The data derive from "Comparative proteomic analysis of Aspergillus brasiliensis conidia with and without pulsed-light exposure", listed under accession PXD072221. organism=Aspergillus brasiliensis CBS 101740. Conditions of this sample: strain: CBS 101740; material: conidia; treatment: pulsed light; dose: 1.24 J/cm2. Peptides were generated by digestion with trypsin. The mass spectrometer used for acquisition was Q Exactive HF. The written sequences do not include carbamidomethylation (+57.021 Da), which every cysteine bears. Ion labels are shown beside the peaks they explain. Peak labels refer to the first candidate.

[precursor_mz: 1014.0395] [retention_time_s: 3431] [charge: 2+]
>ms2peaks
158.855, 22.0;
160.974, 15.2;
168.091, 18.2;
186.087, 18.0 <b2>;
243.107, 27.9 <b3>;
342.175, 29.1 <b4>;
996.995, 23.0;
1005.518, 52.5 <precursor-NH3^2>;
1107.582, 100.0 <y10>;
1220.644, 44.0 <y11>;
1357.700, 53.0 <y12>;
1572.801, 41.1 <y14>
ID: NAGVLNTHLTANTFLVGER (prob. 90%)
Chemical formula: C88H143N27O28 | Error: +2.4 ppm | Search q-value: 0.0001 | Taxon: Aspergillus brasiliensis | Observed mass: 2026.064 Da | Stretches of unproven order: N1-A2, N6-T7, T10-R19